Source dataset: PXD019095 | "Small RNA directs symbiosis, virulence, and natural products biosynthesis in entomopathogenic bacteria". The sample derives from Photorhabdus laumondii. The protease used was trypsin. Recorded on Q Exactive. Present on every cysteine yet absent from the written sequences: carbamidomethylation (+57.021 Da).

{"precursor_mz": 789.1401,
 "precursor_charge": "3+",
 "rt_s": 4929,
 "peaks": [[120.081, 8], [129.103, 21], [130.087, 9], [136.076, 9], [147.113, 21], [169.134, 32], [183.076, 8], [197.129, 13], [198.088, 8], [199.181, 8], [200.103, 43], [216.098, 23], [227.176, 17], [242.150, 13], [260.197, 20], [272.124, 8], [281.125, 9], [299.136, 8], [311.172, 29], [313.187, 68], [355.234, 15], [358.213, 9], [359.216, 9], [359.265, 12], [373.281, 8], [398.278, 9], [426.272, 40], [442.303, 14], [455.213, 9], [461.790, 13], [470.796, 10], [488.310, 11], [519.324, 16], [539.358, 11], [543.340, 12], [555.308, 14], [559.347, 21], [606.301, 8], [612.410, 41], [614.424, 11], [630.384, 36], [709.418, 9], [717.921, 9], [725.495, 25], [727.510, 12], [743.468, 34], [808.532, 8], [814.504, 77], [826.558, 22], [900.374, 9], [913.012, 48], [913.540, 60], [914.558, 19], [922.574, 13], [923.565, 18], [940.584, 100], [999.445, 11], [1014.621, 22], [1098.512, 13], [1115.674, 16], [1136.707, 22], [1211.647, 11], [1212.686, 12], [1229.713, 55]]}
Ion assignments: y1+ +K at 147.113; y2+ +L at 260.197; y3+ +V at 359.265; y4+ +E at 488.310; y5+ +A at 559.347; y6+ +A at 630.384; y7+ +I at 743.468; y8+ +A at 814.504; y10+ +TV at 1014.621; y11+ +T at 1115.674; y12+ +N at 1229.713; b4+ at 442.303; b6+ +GI at 612.410; b7+ +I at 725.495; b9+ +TN at 940.584; b9++ at 470.796; b10++ +P at 519.324; b11+ +V at 1136.707; y1-H2O+ at 129.103; y1-NH3+ at 130.087; y12-NH3+ at 1212.686; b8-H2O+ at 808.532; b9-H2O+ at 922.574; b9-NH3+ at 923.565; b9-H2O++ at 461.790; b14-H2O++ at 717.921; int(PV-CO) at 169.134; int(PV) at 197.129; int(TN-H2O) at 198.088; int(LI-CO) at 199.181; int(TN) at 216.098; int(LI) at 227.176; int(AAE) at 272.124; int(NPV) at 311.172; int(VAIA) at 355.234
Assignment: KSLIGIITNPVNTTVAIAAEVLK
Probability: 99%
Alternative assignments: none in contention
Molecular formula: C107H189N27O32
Theoretical neutral mass: 2364.3992 Da
Precursor error: -0.3 ppm
Share of listed intensity explained: 61%
Bond coverage: 16 of 22
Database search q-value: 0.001
Protein match: Malate dehydrogenase (mdh, Q7MYW9)
Position in protein: 111-133
Precursor neutral mass: 2364.398 Da
Order not shown by the fragments: K1-I4, G5-I6, T8-N9, T14-V15